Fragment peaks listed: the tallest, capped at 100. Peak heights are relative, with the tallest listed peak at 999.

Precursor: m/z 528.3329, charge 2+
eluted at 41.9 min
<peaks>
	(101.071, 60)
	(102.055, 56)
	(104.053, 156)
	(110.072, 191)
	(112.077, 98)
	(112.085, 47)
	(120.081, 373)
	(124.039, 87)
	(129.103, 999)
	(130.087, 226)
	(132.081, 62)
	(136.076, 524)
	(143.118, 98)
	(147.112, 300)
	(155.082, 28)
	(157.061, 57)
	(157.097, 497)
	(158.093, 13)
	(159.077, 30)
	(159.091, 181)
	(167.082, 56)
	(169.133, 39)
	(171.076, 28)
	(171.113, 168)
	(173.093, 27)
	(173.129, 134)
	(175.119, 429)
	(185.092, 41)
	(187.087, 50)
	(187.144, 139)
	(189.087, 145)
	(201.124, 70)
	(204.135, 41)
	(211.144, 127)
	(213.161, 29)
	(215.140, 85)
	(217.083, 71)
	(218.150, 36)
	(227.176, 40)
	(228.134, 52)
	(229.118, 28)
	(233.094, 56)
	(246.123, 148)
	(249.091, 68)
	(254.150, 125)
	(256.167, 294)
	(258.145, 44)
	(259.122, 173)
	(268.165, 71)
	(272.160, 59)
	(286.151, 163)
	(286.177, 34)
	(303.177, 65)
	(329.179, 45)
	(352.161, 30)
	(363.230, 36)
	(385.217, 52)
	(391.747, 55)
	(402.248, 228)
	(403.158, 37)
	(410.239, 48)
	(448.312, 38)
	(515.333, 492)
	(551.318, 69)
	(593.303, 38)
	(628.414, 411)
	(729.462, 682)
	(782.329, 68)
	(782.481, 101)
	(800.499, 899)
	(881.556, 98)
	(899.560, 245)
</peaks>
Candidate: GVVATIIVQR, 99%
PTMs: none; Monoisotopic mass: 1054.6499 Da; Precursor mass error: +1.3 ppm; Cleavages seen: 8 of 9; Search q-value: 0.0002; Precursor neutral mass: 1054.651 Da; Stretches of unproven order: G1-V2
Matched peaks:
- 129.103: a2
- 800.499: y7
- 729.462: y6
- 157.097: b2
- 515.333: y4
- 175.119: y1
- 628.414: y5
- 256.167: b3
- 899.560: y8
- 402.248: y3
- 171.113: VA internal
- 286.151: y2-17
- 187.144: TI-28 internal
- 254.150: VAT-18 internal
- 782.481: y7-18
- 143.118: VA-28 internal
- 881.556: b9
- 215.140: TI internal
- 268.165: ATI-18 internal
- 303.177: y2
- 101.071: Q immonium
- 272.160: VAT internal
- 391.747: y7-18^2
- 385.217: y3-17
- 228.134: VQ internal
- 410.239: b5-18
- 227.176: II internal
- 286.177: ATI internal
- 213.161: IV internal
- 155.082: AT-18 internal
- 173.093: AT internal
- 158.093: y1-17

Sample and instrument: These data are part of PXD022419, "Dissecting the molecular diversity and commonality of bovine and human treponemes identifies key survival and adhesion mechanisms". Sample details: organism: Treponema pedis; material: cell pellet. Cleaved with trypsin. MS instrument: Q Exactive.